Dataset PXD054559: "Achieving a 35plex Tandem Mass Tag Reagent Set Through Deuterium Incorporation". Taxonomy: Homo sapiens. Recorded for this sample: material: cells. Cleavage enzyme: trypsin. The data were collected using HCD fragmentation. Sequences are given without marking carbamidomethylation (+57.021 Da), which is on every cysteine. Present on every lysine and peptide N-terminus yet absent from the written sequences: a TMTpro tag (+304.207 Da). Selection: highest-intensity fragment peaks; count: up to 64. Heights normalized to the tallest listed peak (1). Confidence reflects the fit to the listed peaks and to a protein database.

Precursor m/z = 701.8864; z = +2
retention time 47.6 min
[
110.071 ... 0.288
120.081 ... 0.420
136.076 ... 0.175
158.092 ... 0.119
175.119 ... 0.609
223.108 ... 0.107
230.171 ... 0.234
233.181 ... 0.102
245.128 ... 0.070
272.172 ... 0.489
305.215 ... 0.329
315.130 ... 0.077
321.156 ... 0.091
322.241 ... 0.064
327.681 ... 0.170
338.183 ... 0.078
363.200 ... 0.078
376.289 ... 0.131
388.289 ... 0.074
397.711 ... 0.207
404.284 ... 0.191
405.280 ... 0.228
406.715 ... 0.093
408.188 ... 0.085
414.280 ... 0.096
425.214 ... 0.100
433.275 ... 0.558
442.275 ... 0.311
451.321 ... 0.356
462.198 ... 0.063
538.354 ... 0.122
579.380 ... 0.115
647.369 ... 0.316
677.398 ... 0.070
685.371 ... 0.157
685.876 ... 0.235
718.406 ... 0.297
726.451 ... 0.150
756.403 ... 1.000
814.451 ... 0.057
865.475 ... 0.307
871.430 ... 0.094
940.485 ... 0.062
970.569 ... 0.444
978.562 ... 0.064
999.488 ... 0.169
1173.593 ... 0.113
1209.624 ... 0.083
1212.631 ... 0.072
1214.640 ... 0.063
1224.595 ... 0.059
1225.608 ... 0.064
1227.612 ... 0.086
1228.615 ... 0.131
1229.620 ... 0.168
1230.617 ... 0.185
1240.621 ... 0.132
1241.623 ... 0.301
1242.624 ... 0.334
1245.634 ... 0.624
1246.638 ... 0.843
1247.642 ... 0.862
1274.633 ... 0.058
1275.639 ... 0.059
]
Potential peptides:
1. VQDAFISYR, probability 0.99
PTMs: only the fixed ones
Elemental formula: C58[13C]7H100N14[15N]2O18
Theoretical neutral mass: 1401.7577 Da
Intensity explained: 35%
Bond coverage: 8 of 8
Residues whose order the peaks leave open: none
Fragment assignments: 756.403 (y6), 175.119 (y1), 120.081 (immonium F), 305.215 (tag ion), 647.369 (b3), 865.475 (b5), 718.406 (b4), 404.284 (b1), 136.076 (immonium Y), 999.488 (y8), 685.371 (y5), 376.289 (a1), 158.092 (y1-NH3), 425.214 (y3), 871.430 (y7), 321.156 (y2-NH3), 408.188 (y3-NH3), 338.183 (y2), 315.130 (int. QDA), 978.562 (b6), 462.198 (int. QDAF)